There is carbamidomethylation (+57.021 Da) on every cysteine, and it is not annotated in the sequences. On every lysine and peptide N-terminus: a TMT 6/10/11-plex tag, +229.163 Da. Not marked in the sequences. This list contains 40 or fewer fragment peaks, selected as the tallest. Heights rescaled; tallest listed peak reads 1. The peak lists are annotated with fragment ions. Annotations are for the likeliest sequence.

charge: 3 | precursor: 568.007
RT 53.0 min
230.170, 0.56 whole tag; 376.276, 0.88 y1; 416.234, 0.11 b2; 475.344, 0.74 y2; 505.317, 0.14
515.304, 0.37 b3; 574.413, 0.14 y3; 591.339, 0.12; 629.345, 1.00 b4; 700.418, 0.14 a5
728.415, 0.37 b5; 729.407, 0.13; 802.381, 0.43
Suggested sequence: EGVNVITDAVVK 99%
Modified residues: only the fixed ones
Bond coverage: 7 of 11
Organism: Danio rerio
Precursor neutral mass: 1700.999 Da
Residues whose order the peaks leave open: E1-G2, I6-A9

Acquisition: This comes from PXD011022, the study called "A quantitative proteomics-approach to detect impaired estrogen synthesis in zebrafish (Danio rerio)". Taxon: Danio rerio. Tissue homogenized in urea/thiourea/CHAPS/TEAB; TCEP reduction, iodoacetamide alkylation, overnight trypsin digestion; TMT-6plex labelling and pooling; nanoLC gradient 5–95% acetonitrile, data-dependent acquisition on Q Exactive. Proteolysis: trypsin. Measured on Q Exactive.